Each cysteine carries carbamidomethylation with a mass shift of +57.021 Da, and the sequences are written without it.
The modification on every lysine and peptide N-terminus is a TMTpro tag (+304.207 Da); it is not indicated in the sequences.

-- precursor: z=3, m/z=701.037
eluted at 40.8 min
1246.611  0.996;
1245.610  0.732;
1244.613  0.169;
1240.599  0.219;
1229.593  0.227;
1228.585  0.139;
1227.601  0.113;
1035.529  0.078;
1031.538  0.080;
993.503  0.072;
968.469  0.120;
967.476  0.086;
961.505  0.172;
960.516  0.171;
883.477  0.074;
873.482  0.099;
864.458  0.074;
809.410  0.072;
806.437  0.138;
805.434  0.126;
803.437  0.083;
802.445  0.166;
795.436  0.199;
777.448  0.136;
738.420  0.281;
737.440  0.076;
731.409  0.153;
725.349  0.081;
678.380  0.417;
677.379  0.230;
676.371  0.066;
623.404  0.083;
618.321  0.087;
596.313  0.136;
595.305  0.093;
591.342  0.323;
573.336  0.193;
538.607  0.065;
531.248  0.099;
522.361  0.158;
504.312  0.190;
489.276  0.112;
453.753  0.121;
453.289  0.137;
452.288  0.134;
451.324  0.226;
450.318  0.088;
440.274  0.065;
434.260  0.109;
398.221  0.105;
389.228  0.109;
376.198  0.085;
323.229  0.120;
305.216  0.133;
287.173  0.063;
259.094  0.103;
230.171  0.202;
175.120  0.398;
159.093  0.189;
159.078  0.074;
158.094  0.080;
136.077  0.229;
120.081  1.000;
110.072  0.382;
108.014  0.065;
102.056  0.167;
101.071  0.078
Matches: {"GAASFGSSTASAALELSNR": "high, 99%"}
Modifications: only the fixed ones
Formula: C82[13C]7H146N24[15N]2O32
Share of listed intensity explained: 34%
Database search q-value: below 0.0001
Source protein: Autophagy-related protein 2 homolog A (Atg2a, Q6P4T0)
Precursor neutral mass: 2100.089 Da
Peaks accounted for: 102.056 -> E immonium; 120.081 -> F immonium; 158.094 -> y1-NH3; 175.120 -> y1; 305.216 -> tag ion; 376.198 -> y3; 489.276 -> y4; 504.312 -> b3; 573.336 -> b4-H2O; 591.342 -> b4; 618.321 -> y5; 731.409 -> y6; 738.420 -> b5; 795.436 -> b6; 802.445 -> y7; 864.458 -> b7-H2O; 873.482 -> y8; 960.516 -> y9; 1031.538 -> y10

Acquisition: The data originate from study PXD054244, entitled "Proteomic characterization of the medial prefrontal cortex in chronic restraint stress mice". Sample organism: Mus musculus. Proteolysis was carried out with trypsin. Recorded on Orbitrap Fusion Lumos.